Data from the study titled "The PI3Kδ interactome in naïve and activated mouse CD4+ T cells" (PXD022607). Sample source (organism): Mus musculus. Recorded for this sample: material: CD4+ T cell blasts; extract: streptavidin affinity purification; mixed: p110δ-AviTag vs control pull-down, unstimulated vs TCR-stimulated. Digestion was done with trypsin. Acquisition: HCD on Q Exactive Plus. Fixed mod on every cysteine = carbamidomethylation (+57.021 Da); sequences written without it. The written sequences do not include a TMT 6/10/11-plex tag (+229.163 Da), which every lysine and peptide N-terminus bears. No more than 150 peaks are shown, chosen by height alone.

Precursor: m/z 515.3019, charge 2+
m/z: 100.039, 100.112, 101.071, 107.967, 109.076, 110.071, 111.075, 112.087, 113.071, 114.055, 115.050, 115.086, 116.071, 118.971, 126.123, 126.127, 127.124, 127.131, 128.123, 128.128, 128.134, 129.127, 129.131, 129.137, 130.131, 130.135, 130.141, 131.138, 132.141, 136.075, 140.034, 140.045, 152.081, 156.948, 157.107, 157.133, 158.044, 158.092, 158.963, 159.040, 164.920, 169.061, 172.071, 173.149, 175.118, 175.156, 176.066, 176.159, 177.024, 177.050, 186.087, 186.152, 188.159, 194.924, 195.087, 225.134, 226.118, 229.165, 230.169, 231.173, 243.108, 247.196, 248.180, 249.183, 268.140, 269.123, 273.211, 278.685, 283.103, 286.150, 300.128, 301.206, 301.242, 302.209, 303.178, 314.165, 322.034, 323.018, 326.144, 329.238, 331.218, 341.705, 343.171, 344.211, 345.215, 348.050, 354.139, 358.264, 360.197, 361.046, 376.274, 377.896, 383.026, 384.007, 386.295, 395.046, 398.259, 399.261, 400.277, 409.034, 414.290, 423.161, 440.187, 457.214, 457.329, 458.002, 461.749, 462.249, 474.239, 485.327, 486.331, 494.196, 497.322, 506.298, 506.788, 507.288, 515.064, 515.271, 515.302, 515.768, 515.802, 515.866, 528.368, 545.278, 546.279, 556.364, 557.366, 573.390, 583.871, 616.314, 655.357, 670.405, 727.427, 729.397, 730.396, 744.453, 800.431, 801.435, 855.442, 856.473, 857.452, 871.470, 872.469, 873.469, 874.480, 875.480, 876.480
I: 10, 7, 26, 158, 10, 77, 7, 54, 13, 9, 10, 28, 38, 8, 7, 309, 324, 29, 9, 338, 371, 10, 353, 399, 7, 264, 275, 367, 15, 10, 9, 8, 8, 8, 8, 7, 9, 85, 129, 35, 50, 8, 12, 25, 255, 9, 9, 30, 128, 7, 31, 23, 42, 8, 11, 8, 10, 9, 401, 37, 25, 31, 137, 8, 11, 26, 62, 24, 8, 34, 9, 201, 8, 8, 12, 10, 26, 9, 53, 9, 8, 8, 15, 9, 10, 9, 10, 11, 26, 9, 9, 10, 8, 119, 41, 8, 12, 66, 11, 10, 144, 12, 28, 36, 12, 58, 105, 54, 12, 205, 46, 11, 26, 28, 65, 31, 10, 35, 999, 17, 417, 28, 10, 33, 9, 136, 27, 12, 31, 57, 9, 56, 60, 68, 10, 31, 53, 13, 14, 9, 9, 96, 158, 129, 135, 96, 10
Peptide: ALAANGQR [high, 99%]
Mods: only the fixed ones
Precursor mass error: -3.6 ppm
Bonds covered: 7 of 7
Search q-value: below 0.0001
Source protein: Proteinase-activated receptor 4 (F2rl3, O88634)
Protein's organism: Mus musculus
Precursor neutral mass: 1028.589 Da
Labelled peaks: 101.071: immonium Q, 112.087: immonium R-NH3, 126.123: reporter, 126.127: reporter, 127.124: reporter, 127.131: reporter, 128.123: reporter, 128.128: reporter, 128.134: reporter, 129.127: reporter, 129.131: reporter, 129.137: reporter, 130.131: reporter, 130.135: reporter, 130.141: reporter, 131.138: reporter, 132.141: reporter 13C, 157.107: y1-H2O, 158.092: y1-NH3, 175.118: y1, 230.169: whole tag, 231.173: whole tag 13C, 243.108: internal ANG, 273.211: a1, 286.150: y2-NH3, 300.128: internal NGQ, 301.206: b1, 302.209: b1 13C, 303.178: y2, 343.171: y3-NH3, 360.197: y3, 386.295: a2, 414.290: b2, 457.214: y4-NH3, 457.329: a3, 474.239: y4, 485.327: b3, 486.331: b3 13C, 506.298: p-H2O^2, 506.788: p-NH3^2, 507.288: p-NH3^2 13C, 515.302: p^2, 515.802: p^2 13C, 528.368: a4, 545.278: y5, 546.279: y5 13C, 556.364: b4, 557.366: b4 13C, 616.314: y6, 670.405: b5, 727.427: b6, 729.397: y7, 730.396: y7 13C